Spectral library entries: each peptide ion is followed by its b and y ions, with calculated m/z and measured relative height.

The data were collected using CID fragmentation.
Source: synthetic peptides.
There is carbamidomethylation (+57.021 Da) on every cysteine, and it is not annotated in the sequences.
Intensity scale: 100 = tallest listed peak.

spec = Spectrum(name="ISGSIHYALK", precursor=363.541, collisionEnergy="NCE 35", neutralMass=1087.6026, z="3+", mzs=[147.113, 166.121, 201.123, 247.652, 258.145, 260.197, 298.164, 316.182, 331.234, 345.177, 372.724, 379.695, 415.214, 416.240, 444.751, 458.261, 471.756, 488.267, 494.297, 595.320, 631.356, 744.440, 758.383, 829.420, 831.472], intensities=[1, 1, 6, 1, 1, 1, 1, 1, 1, 1, 1, 1, 1, 1, 38, 1, 1, 100, 2, 1, 1, 1, 1, 1, 1], assignment=["y1", "y3++", "b2", "y4++", "b3", "y2", "b6++", "y5++", "y3", "b4", "y6++", "b7++", "b8++", "y7++", "y8++", "b5", "b9++", "y9++", "y4", "b6", "y5", "y6", "b7", "b8", "y7"])

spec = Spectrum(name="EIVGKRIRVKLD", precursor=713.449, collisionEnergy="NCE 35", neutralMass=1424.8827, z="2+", mzs=[243.134, 247.129, 342.202, 342.214, 372.242, 375.224, 399.224, 450.293, 474.292, 476.806, 514.340, 526.340, 527.319, 542.851, 590.388, 592.385, 630.393, 646.930, 648.927, 683.420, 743.477, 796.504, 899.578, 952.605, 1027.673, 1051.673, 1084.695, 1183.763, 1296.847], intensities=[3, 1, 1, 1, 1, 2, 1, 1, 5, 8, 3, 7, 2, 6, 41, 6, 8, 100, 53, 27, 9, 3, 2, 5, 1, 3, 1, 1, 1], assignment=["b2", "y2", "b3", "b6++", "y6++", "y3", "b4", "y7++", "y4", "b8++", "y8++", "b9++", "b5", "y9++", "b10++", "y10++", "y5", "b11++", "y11++", "b6", "y6", "b7", "y7", "b8", "y8", "b9", "y9", "y10", "y11"])

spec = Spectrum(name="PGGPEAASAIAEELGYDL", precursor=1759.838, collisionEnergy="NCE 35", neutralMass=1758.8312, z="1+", mzs=[509.235, 580.273, 580.298, 667.305, 709.340, 738.342, 838.383, 851.426, 909.420, 922.463, 1022.504, 1051.505, 1093.541, 1180.548, 1180.573, 1251.610, 1293.632, 1322.647, 1350.654, 1513.717, 1548.743, 1605.764, 1628.744, 1662.786], intensities=[4, 12, 12, 5, 2, 11, 3, 31, 2, 14, 3, 26, 1, 35, 35, 3, 41, 2, 11, 32, 6, 7, 100, 1], assignment=["b6", "b7", "y5", "b8", "y6", "b9", "y7", "b10", "y8", "b11", "y9", "b12", "y10", "b13", "y11", "y12", "b14", "y13", "b15", "b16", "y15", "y16", "b17", "y17"])

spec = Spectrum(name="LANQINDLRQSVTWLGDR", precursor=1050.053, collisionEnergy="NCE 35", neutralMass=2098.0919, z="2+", mzs=[299.171, 347.167, 427.230, 460.251, 531.272, 540.314, 609.323, 627.333, 646.331, 654.357, 665.865, 676.868, 723.378, 727.392, 747.378, 769.384, 780.400, 820.431, 836.942, 846.447, 882.468, 900.971, 905.484, 933.479, 957.993, 962.997, 993.511, 1038.569, 1061.537, 1166.628, 1217.639, 1253.660, 1330.723, 1352.728, 1445.750, 1453.776, 1559.792, 1639.855, 1672.877, 1752.939, 1809.961, 1914.978, 1924.988], intensities=[1, 3, 4, 7, 1, 5, 3, 1, 10, 2, 100, 1, 5, 1, 15, 13, 4, 2, 9, 8, 4, 6, 3, 19, 9, 6, 8, 13, 15, 7, 2, 6, 33, 12, 1, 9, 1, 7, 1, 6, 3, 1, 76], assignment=["b3", "y3", "b4", "y4", "y9++", "b5", "y10++", "b11++", "y5", "b6", "y11++", "b12++", "y12++", "b13++", "y6", "b7", "y13++", "b14++", "y14++", "y7", "b8", "y15++", "b16++", "y8", "y16++", "b17++", "y17++", "b9", "y9", "b10", "y10", "b11", "y11", "b12", "y12", "b13", "y13", "b14", "y14", "b15", "b16", "y16", "b17"])

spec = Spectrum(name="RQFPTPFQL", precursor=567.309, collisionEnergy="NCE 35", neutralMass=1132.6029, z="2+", mzs=[260.160, 265.148, 285.167, 364.198, 407.229, 432.235, 437.732, 501.761, 504.282, 529.288, 605.329, 630.336, 702.382, 727.389, 849.451, 874.457, 977.509, 1002.516], intensities=[7, 1, 5, 3, 1, 26, 10, 100, 48, 2, 1, 82, 20, 1, 5, 21, 1, 5], assignment=["y2", "b4++", "b2", "b6++", "y3", "b3", "b7++", "b8++", "y4", "b4", "y5", "b5", "y6", "b6", "y7", "b7", "y8", "b8"])

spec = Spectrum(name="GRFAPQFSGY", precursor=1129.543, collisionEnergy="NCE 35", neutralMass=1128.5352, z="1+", mzs=[326.135, 361.198, 432.235, 473.203, 529.288, 601.262, 657.347, 698.314, 769.352, 804.415, 891.447, 916.420, 948.469, 1072.521], intensities=[1, 5, 14, 8, 2, 3, 13, 100, 16, 10, 11, 4, 35, 5], assignment=["y3", "b3", "b4", "y4", "b5", "y5", "b6", "y6", "y7", "b7", "b8", "y8", "b9", "y9"])

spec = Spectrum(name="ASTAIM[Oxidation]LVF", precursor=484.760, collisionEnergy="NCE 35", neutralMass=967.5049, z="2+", mzs=[159.076, 166.086, 260.124, 265.155, 331.161, 378.239, 444.245, 525.274, 591.281, 638.358, 704.365, 709.395, 803.433, 810.443], intensities=[1, 63, 1, 5, 4, 15, 41, 42, 25, 4, 9, 1, 100, 1], assignment=["b2", "y1", "b3", "y2", "b4", "y3", "b5", "y4", "b6", "y5", "b7", "y6", "b8", "y7"])

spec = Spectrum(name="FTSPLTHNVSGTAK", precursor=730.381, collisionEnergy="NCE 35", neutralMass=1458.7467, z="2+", mzs=[218.150, 249.123, 319.198, 336.155, 376.219, 407.214, 433.208, 457.738, 463.251, 499.259, 514.280, 542.775, 546.292, 562.807, 571.285, 606.323, 621.809, 656.846, 657.328, 676.362, 784.399, 813.421, 898.442, 914.469, 997.510, 1027.553, 1084.542, 1124.606, 1141.564, 1211.638, 1242.611, 1312.686, 1313.648], intensities=[1, 1, 1, 1, 3, 2, 1, 6, 10, 1, 4, 1, 2, 100, 1, 79, 1, 11, 11, 21, 5, 31, 3, 28, 8, 5, 3, 25, 1, 9, 3, 1, 5], assignment=["y2", "b2", "y3", "b3", "y4", "y8++", "b4", "y9++", "y5", "b9++", "y10++", "b10++", "b5", "y11++", "b11++", "y12++", "b12++", "y13++", "b13++", "y7", "b7", "y8", "b8", "y9", "b9", "y10", "b10", "y11", "b11", "y12", "b12", "y13", "b13"])